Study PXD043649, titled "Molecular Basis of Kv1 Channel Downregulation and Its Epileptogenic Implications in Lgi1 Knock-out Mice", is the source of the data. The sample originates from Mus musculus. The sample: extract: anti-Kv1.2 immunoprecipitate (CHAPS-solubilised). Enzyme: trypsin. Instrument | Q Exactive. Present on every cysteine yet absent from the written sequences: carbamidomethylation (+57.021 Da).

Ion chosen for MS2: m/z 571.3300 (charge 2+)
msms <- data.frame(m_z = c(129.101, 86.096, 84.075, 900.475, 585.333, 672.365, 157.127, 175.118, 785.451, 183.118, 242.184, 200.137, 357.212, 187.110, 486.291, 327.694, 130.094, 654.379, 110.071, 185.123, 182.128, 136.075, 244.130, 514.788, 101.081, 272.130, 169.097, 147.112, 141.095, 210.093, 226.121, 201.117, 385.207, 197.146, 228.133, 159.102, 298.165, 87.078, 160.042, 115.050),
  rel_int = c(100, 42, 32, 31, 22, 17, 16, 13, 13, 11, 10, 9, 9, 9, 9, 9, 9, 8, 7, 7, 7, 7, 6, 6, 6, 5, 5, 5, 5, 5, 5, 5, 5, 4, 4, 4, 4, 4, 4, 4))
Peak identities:
mz,ion
175.118,y1
585.333,y5
672.365,y6
785.451,y7
900.475,y8
514.788,y9^2
242.184,b2
357.212,b3
654.379,b6
327.694,b6^2
86.096,imm L/I
Top candidate: LKDLSPIAER (high, 99%)
Molecular formula: C50H88N14O16; Precursor error: -4.2 ppm; Intensity explained: 37%; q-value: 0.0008; Protein's organism: Mus musculus; Neutral mass: 1140.645 Da; Order not shown by the fragments: I7-E9